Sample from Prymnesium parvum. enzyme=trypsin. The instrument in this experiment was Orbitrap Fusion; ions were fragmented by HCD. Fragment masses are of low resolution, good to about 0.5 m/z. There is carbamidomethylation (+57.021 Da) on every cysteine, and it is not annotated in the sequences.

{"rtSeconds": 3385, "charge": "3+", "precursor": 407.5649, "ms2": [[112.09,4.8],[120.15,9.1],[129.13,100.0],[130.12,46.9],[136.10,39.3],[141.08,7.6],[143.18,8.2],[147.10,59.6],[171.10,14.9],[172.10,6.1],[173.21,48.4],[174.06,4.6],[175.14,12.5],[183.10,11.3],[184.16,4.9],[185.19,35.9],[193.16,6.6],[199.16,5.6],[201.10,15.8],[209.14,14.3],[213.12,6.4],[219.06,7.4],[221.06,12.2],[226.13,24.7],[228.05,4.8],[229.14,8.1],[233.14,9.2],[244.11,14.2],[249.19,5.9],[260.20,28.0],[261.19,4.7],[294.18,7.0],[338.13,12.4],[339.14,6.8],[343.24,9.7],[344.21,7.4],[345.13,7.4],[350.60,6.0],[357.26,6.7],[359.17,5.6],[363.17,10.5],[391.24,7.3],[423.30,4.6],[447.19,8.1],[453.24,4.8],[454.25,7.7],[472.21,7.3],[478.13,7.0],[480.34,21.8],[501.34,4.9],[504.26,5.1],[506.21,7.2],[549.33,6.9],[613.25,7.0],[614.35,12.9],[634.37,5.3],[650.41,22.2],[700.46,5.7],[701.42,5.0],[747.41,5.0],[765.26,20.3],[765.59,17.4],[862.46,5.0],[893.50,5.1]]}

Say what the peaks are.
147.10: y1 +K, 260.20: y2 +I, 423.30: y3 +Y, 480.34: y4 +G, 650.41: y6 +GL, 893.50: y8 +KD, 447.19: y8^2+, 213.12: b2 +VL, 229.14: b4^2+ +DK, 129.13: y1-18, 747.41: y7-18, 185.19: a2, 136.10: imm. Y

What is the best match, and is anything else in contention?
* VLDKDGLGYIK: 99%

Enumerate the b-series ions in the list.
b2 and b4.